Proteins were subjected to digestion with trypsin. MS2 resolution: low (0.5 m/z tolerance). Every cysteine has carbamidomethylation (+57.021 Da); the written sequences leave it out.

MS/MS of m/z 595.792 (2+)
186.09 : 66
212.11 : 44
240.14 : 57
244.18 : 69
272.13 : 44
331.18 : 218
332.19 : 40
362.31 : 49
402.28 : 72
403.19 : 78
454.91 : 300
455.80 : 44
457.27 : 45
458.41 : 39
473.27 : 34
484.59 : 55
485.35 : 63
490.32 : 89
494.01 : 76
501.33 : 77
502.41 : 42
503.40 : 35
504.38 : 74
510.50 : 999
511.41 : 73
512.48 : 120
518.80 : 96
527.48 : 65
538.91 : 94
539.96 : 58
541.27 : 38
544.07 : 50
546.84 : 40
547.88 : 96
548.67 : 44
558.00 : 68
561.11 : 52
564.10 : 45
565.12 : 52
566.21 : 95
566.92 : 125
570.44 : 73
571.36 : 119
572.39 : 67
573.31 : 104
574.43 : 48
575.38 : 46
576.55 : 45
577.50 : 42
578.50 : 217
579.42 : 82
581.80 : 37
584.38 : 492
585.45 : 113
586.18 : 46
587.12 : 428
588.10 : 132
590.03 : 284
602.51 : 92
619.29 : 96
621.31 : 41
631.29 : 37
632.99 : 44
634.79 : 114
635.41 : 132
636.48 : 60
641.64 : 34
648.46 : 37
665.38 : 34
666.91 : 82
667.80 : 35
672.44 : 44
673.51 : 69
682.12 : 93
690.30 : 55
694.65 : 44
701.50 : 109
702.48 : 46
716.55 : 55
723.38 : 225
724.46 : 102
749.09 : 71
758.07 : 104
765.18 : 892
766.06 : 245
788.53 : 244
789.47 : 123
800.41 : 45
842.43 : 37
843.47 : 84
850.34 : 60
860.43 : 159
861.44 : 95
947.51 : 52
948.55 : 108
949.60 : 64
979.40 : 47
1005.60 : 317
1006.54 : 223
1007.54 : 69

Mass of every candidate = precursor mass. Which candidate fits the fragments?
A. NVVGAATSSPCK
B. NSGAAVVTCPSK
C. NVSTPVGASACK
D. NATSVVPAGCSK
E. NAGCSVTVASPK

E, peptide NAGCSVTVASPK.

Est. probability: 99%
Matched peaks: 186.09: b2; 244.18: y2; 331.18: y3; 402.28: y4; 403.19: b4; 473.27: b5-NH3; 490.32: b5; 501.33: y5; 538.91: y11++; 571.36: b6-H2O; 587.12: precursor-H2O++; 602.51: y6; 672.44: b7-H2O; 690.30: b7; 701.50: y7; 702.48: y7 iso1; 788.53: y8; 842.43: b9-H2O; 843.47: b9-NH3; 860.43: b9; 861.44: b9 iso1; 947.51: b10; 948.55: y9; 949.60: y9 iso1; 1005.60: y10; 1006.54: y10 iso1